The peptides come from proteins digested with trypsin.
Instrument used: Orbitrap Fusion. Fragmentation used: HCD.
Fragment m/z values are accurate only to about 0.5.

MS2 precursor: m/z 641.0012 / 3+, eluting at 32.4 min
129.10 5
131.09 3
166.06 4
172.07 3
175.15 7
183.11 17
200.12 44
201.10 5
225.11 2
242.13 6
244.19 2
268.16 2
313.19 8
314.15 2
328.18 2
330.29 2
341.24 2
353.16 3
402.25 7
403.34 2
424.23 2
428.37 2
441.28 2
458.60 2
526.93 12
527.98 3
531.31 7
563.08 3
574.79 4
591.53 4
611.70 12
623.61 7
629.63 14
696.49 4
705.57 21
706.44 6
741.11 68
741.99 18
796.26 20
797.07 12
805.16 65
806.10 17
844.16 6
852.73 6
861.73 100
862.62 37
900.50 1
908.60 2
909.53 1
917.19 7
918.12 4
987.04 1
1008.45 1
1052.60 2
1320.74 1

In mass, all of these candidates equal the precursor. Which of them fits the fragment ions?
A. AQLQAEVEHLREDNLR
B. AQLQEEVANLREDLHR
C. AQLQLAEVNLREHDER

A. How many b and y ions match? 13 for A, 10 for B and 7 for C.

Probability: 0.99
Annotated peaks:
172.07  a2
175.15  y1
183.11  b2-17
200.12  b2
313.19  b3
402.25  y3
403.34  y3 isotope
424.23  b4-17
441.28  b4
526.93  y8^2
574.79  y14^3
591.53  y9^2
611.70  y15-18^3 or y15-17^3
629.63  b11-18^2
696.49  y11-18^2
705.57  y11^2
741.11  y12^2
796.26  y13-18^2 or y13-17^2
805.16  y13^2
861.73  y14^2
1052.60  y8